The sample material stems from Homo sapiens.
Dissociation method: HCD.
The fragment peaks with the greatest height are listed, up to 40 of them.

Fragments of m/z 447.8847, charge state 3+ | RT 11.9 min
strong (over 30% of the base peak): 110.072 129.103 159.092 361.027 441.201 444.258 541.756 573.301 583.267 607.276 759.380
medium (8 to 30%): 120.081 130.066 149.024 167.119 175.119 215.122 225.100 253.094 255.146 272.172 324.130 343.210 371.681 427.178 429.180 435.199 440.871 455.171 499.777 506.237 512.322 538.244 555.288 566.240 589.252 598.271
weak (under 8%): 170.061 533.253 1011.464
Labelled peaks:
ion	m/z
y1 +R	175.119
y2 +P	272.172
y3 +A	343.210
y4 +T	444.258
y5 +E	573.301
y6 +W	759.380
y8 +DH	1011.464
y8²⁺	506.237
y9²⁺ +A	541.756
y10²⁺ +M	607.276
b5	583.267
y2-NH3	255.146
y5-H2O	555.288
y6-NH3²⁺	371.681
y10-H2O²⁺	598.271
b4-NH3	429.180
b5-NH3	566.240
int DH-CO	225.100
int DH	253.094
int ADH	324.130
int MADH	455.171
imm H	110.072
imm W	159.092
Candidate: KMADHWETAPR 0.99
Mods: none; Chemical formula: C58H88N18O17S; Intensity explained: 73%; Residues whose order the peaks leave open: D4-H5